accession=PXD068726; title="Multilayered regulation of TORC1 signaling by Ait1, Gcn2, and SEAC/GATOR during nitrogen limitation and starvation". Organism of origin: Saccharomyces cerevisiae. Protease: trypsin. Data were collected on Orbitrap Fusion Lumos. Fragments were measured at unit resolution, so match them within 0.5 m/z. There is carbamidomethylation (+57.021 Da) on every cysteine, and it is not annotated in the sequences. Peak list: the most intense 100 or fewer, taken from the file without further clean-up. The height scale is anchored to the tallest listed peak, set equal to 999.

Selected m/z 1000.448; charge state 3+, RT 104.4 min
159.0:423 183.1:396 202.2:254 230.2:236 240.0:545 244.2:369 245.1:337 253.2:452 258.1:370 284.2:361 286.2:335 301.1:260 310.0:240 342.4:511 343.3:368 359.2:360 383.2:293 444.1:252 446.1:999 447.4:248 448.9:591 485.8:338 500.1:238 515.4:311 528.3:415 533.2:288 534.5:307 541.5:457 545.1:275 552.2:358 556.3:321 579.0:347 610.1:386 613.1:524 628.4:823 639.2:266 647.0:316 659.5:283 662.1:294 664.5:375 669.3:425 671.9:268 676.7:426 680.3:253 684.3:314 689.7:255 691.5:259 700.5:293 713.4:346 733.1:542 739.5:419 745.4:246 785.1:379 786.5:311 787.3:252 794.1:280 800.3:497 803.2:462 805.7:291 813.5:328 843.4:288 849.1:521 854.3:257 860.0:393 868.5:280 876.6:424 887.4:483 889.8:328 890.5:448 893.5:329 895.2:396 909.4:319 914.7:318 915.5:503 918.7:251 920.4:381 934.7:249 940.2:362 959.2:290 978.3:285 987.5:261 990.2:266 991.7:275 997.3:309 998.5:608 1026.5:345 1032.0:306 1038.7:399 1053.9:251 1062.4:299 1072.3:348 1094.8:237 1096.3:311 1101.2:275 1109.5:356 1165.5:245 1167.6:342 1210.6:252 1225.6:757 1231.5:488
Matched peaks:
mz,ion
446.1,y4
613.1,y5
528.3,b5
868.5,b8
997.3,b9
1096.3,b10
1225.6,b11
786.5,y8-H3PO4
843.4,y15-H2O^2+
First choice: RADQGPQDEVEATQM(+15.99)NDLTSAIS(+79.97)PSSR
Confidence: 70%
Alternative assignments: RADQGPQDEVEATQM(+15.99)NDLTS(+79.97)AISPSSR 15%